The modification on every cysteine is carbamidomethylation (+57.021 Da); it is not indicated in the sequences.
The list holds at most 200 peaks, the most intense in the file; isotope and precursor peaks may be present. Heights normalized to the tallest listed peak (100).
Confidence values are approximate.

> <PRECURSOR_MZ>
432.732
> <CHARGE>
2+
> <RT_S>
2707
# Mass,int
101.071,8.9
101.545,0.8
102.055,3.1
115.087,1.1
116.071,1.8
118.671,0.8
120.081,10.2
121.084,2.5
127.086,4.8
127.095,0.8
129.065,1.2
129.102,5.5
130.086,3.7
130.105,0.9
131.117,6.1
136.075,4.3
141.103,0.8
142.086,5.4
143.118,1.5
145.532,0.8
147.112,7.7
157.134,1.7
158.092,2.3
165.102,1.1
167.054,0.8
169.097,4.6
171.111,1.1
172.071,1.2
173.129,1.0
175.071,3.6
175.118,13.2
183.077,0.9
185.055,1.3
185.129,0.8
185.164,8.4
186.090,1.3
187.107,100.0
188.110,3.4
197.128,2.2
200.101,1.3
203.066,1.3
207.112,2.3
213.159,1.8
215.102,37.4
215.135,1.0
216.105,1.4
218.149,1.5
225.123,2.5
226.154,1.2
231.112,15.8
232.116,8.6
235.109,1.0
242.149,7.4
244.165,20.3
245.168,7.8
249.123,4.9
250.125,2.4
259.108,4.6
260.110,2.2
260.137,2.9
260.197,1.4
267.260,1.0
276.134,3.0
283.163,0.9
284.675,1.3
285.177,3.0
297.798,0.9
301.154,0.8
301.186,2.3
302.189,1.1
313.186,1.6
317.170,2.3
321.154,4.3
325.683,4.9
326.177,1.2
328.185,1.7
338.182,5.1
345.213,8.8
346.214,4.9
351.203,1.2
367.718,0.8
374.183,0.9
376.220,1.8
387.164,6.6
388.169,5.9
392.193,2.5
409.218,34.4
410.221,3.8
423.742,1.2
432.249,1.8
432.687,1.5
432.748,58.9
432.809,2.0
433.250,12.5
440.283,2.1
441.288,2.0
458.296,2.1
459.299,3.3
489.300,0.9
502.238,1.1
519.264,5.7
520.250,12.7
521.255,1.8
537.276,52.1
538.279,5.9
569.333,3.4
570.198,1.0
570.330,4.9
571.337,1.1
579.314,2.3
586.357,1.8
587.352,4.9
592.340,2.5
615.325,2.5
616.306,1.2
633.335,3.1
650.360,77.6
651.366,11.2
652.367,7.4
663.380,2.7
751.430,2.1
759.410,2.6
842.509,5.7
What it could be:
1. DVLQAYR | 99%
Theoretical neutral mass: 863.4501 Da | Intensity explained: 56% | Cleavages seen: 5 of 6 | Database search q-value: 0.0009 | Observed mass: 863.449 Da | Stretches of unproven order: D1-V2
Peak labels: 101.071 imm. Q; 136.075 imm. Y; 158.092 y1-NH3; 175.118 y1; 185.164 internal-VL-CO; 187.107 a2; 188.110 a2 iso1; 200.101 internal-QA; 207.112 internal-AY-CO; 213.159 internal-VL; 215.102 b2; 216.105 b2 iso1; 235.109 internal-AY; 242.149 internal-LQ; 313.186 internal-LQA; 317.170 y5-NH3++; 321.154 y2-NH3; 325.683 y5++; 328.185 b3; 338.182 y2; 392.193 y3-NH3; 409.218 y3; 410.221 y3 iso1; 519.264 y4-H2O; 520.250 y4-NH3; 521.255 y4-NH3 iso1; 537.276 y4; 538.279 y4 iso1; 633.335 y5-NH3; 650.360 y5; 651.366 y5 iso1; 652.367 y5 iso2

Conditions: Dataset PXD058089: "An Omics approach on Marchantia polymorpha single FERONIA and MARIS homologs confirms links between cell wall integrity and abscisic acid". In terms of species, the sample is from Marchantia polymorpha. The study compares Marchantia polymorpha knock-down mutants of the FERONIA homolog (Mpfer-1) and the MARIS homolog (Mpmri-1) with wild-type Tak-1 and Tak-2 by transcriptomics and proteomics. It asks how these cell wall integrity components regulate defense and abscisic acid responses. Thalli with rhizoids ground, urea/DTT extraction, chloroform-methanol precipitation, trypsin digest; pooled library SCX StageTip fractionation; EASY-nLC 1200 C18 nanoLC, Q Exactive Plus, data-dependent Top15 HCD. The sample: run type: fraction series; material: thallus with rhizoids; pooled conditions: Tak-1, Tak-2, Mpfer-1, Mpmri-1; extract: strong cation exchange fractionation; fraction: SCX fraction 5. The proteins had been digested by trypsin. Instrument and fragmentation method: Q Exactive Plus, HCD.